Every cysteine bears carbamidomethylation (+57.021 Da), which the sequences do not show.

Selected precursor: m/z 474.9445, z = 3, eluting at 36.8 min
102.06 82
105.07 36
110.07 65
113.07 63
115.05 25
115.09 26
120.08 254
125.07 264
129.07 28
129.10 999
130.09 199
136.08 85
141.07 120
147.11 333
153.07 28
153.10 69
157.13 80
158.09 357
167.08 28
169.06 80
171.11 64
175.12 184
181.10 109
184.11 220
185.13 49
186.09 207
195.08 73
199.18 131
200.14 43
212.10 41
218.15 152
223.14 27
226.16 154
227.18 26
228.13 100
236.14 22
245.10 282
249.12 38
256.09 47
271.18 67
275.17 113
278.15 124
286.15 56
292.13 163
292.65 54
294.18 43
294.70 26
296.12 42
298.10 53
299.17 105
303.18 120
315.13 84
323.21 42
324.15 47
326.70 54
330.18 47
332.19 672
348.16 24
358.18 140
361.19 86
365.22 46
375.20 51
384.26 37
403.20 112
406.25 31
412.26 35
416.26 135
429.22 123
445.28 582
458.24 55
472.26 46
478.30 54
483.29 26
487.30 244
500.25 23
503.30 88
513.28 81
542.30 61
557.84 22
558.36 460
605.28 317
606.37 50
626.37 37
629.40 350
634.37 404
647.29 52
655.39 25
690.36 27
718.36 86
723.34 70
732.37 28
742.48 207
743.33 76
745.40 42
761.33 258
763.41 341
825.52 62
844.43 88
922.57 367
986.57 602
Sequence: NPPKPM[Oxidation]IAIIGGAK
Reliability: 0.99
Modifications: oxidation on M6 | Molecular formula: C64H111N17O17S | Backbone bonds with an ion: 11 of 13 | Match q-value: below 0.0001 | Source protein: Phosphoglycerate kinase (pgk, A0A0B7GTT2) | Measured neutral mass: 1421.812 Da | Order not fixed by the main ion series: N1-P2, P5-M6
Peak annotations: 147.11 -> y1, 218.15 -> y2, 275.17 -> y3, 332.19 -> y4, 445.28 -> y5, 223.14 -> y5^2+, 558.36 -> y6, 629.40 -> y7, 742.48 -> y8, 986.57 -> y10, 557.84 -> y11^2+, 606.37 -> y12^2+, 212.10 -> b2, 129.10 -> y1-18, 130.09 -> y1-17, 200.14 -> y2-18, 922.57 -> y10-64, 195.08 -> b2-17, 184.11 -> a2, 228.13 -> internal IGG, 299.17 -> internal IGGA, 323.21 -> internal PPK, 358.18 -> internal PM[Oxidation]I, 429.22 -> internal PM[Oxidation]IA, 542.30 -> internal PM[Oxidation]IAI, 655.39 -> internal PM[Oxidation]IAII
Probable second peptide in the scan: NAEFALGAR, charge 2, m/z 474.75; its peaks: 175.12 -> y1, 186.09 -> b2, 303.18 -> y3, 315.13 -> b3, 416.26 -> y4, 487.30 -> y5, 634.37 -> y6, 763.41 -> y7

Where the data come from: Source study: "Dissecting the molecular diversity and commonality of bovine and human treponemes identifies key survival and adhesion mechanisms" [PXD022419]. Sample details: material: cell pellet. The protein sample was treated with trypsin for digestion. MS used: Q Exactive.